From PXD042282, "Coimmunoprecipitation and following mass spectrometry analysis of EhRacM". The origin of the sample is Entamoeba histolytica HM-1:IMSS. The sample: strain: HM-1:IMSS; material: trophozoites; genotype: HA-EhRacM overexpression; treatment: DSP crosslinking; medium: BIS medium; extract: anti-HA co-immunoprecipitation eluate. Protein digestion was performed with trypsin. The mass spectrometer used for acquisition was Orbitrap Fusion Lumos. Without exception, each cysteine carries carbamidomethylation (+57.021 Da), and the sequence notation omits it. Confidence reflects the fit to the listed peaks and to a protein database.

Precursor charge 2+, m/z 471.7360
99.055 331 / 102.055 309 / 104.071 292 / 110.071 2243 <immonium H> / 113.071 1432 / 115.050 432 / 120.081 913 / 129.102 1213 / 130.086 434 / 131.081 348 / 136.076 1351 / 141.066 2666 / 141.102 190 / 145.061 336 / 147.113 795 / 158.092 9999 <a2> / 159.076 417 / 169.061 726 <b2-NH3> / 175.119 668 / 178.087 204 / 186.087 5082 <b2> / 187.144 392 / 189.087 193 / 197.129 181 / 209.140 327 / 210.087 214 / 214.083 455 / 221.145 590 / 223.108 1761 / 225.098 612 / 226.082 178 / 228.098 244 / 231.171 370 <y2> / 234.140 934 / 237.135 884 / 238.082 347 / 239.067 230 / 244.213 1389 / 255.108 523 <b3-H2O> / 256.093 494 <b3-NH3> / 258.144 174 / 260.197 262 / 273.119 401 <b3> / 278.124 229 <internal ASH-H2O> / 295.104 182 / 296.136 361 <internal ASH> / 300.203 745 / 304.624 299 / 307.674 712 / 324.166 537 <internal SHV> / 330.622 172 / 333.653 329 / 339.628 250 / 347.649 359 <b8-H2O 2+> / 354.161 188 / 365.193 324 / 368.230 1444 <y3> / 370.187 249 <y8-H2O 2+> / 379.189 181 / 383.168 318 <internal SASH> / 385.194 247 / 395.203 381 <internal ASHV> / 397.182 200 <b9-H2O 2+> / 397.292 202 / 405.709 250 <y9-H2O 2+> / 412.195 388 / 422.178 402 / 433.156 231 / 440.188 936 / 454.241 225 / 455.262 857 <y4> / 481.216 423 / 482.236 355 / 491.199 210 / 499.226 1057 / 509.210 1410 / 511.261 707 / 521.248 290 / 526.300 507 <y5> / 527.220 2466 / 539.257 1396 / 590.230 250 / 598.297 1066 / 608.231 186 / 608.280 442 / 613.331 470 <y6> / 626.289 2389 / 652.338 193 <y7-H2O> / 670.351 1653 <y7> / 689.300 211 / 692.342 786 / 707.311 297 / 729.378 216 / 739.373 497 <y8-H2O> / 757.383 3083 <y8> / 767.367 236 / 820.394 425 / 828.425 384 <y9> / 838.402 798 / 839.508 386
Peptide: NASGSASHVL 99%
Formula: C38H63N13O15; Calculated monoisotopic mass: 941.4567 Da; Precursor error: +0.8 ppm; Explained intensity: 42%; Protein: Actin-binding protein, cofilin/tropomyosin family (EHI_186840, C4LVQ1); Order not shown by the fragments: V9-L10